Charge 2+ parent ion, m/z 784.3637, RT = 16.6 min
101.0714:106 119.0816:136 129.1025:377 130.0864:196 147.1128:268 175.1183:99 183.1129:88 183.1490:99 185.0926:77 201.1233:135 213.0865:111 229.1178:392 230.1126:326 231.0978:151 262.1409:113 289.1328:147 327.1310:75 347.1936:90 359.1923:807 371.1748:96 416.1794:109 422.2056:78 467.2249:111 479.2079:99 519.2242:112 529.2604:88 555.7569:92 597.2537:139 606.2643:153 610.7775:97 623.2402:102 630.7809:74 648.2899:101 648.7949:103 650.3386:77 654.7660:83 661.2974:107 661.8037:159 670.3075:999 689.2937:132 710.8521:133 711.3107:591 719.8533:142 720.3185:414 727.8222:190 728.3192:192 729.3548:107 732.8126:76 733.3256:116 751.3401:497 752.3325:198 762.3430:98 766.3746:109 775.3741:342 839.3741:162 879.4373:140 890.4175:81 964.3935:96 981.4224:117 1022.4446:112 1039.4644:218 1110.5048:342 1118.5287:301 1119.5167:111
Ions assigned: nothing assigned
Candidates, best first: unknown

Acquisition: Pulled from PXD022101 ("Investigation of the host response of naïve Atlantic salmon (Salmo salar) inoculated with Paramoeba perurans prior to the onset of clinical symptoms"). Biological source: Salmo salar. Sample details: material: blood serum. The proteins were cleaved with trypsin. Measured on Q Exactive (HCD).